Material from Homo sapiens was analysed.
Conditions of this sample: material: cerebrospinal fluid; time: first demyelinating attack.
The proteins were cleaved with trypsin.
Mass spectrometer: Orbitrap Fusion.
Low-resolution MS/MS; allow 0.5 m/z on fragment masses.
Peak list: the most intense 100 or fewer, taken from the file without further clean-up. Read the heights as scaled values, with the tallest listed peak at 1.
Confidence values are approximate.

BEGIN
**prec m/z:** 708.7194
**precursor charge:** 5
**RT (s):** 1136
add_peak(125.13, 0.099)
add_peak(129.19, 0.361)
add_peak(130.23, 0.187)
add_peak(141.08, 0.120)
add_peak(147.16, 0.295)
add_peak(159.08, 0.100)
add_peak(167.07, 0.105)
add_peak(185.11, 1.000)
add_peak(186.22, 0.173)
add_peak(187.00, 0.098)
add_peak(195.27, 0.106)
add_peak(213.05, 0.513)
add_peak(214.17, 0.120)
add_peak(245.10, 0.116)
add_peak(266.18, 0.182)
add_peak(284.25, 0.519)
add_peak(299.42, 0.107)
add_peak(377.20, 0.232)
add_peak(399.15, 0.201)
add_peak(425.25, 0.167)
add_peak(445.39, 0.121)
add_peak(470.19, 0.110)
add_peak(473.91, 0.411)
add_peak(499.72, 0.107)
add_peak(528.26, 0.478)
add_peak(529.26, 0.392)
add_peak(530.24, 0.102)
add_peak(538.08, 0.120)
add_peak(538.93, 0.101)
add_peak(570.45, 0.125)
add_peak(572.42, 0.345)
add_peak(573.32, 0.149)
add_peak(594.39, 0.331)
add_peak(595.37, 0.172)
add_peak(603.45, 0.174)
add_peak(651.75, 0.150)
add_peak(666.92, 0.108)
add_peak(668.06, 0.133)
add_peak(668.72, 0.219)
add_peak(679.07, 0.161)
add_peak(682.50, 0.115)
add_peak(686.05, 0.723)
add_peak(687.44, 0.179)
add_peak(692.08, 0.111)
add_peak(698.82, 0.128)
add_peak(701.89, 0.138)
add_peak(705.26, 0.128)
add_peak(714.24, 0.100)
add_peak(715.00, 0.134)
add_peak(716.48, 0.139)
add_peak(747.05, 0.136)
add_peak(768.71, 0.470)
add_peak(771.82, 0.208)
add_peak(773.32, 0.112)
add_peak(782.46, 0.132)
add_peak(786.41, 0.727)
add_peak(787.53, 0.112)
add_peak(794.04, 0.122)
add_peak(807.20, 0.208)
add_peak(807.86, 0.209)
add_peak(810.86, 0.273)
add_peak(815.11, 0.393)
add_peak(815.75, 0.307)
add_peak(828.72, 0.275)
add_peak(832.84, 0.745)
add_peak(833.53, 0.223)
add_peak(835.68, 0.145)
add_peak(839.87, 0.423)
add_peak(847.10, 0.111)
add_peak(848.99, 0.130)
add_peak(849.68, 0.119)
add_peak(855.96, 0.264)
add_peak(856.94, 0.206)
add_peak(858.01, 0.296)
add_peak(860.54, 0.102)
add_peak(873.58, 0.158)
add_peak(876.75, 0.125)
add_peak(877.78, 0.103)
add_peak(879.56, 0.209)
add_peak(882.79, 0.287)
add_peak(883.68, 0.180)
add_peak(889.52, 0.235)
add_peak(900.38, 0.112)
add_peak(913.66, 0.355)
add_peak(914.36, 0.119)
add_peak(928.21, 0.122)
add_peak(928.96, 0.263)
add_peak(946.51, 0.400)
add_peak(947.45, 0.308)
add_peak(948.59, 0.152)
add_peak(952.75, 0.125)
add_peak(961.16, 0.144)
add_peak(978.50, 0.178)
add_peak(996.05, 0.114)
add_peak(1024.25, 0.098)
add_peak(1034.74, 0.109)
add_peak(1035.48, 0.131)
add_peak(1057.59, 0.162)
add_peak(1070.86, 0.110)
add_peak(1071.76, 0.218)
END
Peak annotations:
147.16	y1
377.20	y3
889.52	y8
946.51	y9
473.91	y9^2
594.39	y11^2
839.87	y25^3
213.05	b2
284.25	b3
399.15	b4
470.19	b5
686.05	b7
849.68	b17^2
913.66	b19^2
129.19	y1-H2O
266.18	b3-H2O
185.11	a2
947.45	y9 iso1
Proposed peptide: DPADASEAHESSSRGEAGAPGEEDIQGPTKADTEK
Estimated probability: 99%
Could also be: nothing close
Formula: C142H223N43O63; Calculated mass: 3538.5568 Da; Precursor error: +1.1 ppm; Matched intensity: 31%; Cleavages seen: 13 of 34; Protein: Secretogranin-1 (CHGB, P05060); Position in protein: 88-122; Species: Homo sapiens; Observed mass: 3538.561 Da; Order not shown by the fragments: D1-P2, S6-E7, A8-E10, S11-A17, G18-A19, P20-D24, I25-Q26, P28-D32, T33-E34